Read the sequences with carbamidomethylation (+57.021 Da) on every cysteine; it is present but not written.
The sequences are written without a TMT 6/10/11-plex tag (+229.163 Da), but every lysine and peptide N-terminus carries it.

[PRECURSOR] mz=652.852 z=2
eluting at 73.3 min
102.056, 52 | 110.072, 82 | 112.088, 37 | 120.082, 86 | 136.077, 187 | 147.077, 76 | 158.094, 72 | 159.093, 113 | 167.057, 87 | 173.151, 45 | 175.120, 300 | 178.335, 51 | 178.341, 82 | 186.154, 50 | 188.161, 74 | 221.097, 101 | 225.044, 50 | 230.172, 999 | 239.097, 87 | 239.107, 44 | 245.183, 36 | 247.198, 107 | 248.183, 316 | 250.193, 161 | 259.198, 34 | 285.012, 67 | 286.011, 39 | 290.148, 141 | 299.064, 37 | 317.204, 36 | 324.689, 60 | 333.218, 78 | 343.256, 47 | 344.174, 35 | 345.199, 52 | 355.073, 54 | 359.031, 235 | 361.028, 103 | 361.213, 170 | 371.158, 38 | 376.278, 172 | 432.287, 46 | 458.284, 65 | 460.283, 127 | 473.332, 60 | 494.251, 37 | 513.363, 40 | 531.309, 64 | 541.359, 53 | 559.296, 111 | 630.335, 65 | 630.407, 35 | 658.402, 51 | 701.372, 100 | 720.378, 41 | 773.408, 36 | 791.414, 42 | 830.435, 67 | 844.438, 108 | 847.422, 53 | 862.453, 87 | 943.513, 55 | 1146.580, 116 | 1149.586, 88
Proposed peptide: IDSLLEN[Deamidated]DR (confidence 55%)
Interpreted peaks: Imm-E = 102.06; Imm-R-NH3 = 112.09; y1-NH3 = 158.09; y1 = 175.12; intact tag = 230.17; y2 = 290.15; b1 = 343.26; b2 = 458.28; a4 = 630.41; b4 = 658.40; y7 = 847.42

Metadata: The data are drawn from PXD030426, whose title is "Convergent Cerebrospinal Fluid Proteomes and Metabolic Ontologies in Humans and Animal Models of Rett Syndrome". Organisms in this study: Homo sapiens and Rattus norvegicus. The digest was prepared with trypsin. Tandem mass spectra were obtained on Orbitrap Fusion Lumos by means of HCD fragmentation.